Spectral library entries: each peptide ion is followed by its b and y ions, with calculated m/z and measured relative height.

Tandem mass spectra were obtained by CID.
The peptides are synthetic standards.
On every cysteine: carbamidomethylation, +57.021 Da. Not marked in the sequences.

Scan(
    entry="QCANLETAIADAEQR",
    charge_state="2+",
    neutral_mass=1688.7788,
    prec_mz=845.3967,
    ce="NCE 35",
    msms={
    689.321: (999, "y6"),
    974.490: (599, "y9"),
    802.405: (539, "y7"),
    1103.533: (509, "y10"),
    618.284: (410, "y5"),
    873.442: (390, "y8"),
    503.257: (280, "y4"),
    1001.472: (150, "b9"),
    1216.617: (130, "y11"),
    1401.697: (110, "y13"),
    432.220: (100, "y3"),
    1330.660: (100, "y12"),
    303.178: (90, "y2"),
    1187.536: (90, "b11"),
    716.303: (80, "b6"),
    888.388: (80, "b8"),
    1072.509: (80, "b10"),
    817.351: (60, "b7"),
    587.261: (40, "b5"),
    1258.573: (40, "b12"),
    1387.616: (40, "b13"),
    289.096: (30, "b2"),
    781.367: (30, "y14 2+"),
    1515.674: (30, "b14"),
    360.134: (20, "b3"),
    552.270: (20, "y10 2+"),
    701.352: (20, "y13 2+"),
    401.706: (10, "y7 2+"),
    474.177: (10, "b4"),
    665.833: (10, "y12 2+")
}
)

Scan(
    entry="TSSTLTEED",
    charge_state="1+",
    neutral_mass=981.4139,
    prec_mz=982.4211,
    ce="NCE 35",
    msms={
    849.384: (999, "b8"),
    720.341: (548, "b7"),
    794.341: (290, "y7"),
    493.178: (274, "y4"),
    490.251: (242, "b5"),
    707.309: (242, "y6"),
    606.262: (226, "y5"),
    591.298: (210, "b6"),
    392.130: (32, "y3")
}
)

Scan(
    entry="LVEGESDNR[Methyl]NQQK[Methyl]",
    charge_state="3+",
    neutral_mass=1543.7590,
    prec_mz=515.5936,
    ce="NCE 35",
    msms={
    666.811: (999, "y11 2+"),
    602.289: (160, "y10 2+"),
    213.160: (80, "b2"),
    408.228: (40, "y6 2+"),
    716.345: (30, "y12 2+"),
    342.202: (20, "b3"),
    509.257: (20, "y8 2+"),
    573.779: (10, "y9 2+")
}
)